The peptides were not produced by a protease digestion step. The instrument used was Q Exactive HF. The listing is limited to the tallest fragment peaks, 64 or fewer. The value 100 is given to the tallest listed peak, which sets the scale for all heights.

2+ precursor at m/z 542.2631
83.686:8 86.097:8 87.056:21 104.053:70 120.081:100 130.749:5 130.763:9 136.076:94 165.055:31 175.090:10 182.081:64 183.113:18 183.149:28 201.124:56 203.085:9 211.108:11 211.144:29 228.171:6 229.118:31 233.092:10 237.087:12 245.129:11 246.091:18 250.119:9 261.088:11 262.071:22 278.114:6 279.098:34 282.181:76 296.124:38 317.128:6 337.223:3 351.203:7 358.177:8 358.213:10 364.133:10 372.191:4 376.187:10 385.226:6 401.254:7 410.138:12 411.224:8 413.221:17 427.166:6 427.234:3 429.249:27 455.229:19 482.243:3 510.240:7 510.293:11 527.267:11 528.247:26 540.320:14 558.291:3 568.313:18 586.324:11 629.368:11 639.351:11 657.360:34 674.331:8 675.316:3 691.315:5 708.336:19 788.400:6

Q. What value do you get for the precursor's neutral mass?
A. In daltons, 1082.512, from (m/z − 1.00728) × 2.

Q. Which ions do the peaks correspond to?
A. 182.081 is y1, 296.124 is y2, 427.166 is y3, 708.336 is y6, 229.118 is b2, 376.187 is b3, 586.324 is b5, 657.360 is b6, 788.400 is b7, 278.114 is y2-H2O, 279.098 is y2-NH3, 410.138 is y3-NH3, 691.315 is y6-NH3, 211.108 is b2-H2O, 358.177 is b3-H2O, 455.229 is b4-H2O, 568.313 is b5-H2O, 639.351 is b6-H2O, 201.124 is a2, 629.368 is a6, 175.090 is internal-AM-CO, 183.149 is internal-PL-CO, 203.085 is internal-AM, 211.144 is internal-PL, 245.129 is internal-FP, 246.091 is internal-MN, 282.181 is internal-PLA, 317.128 is internal-AMN, 358.213 is internal-FPL, 413.221 is internal-PLAM, 429.249 is internal-FPLA, 527.267 is internal-PLAMN, 86.097 is immonium L/I, 87.056 is immonium N, 104.053 is immonium M, 120.081 is immonium F, 136.076 is immonium Y

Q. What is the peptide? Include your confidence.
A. EVFPLAMNY
Chance of being right: 99%
Close rivals: none close

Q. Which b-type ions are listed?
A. b2, b3, b5, b6 and b7.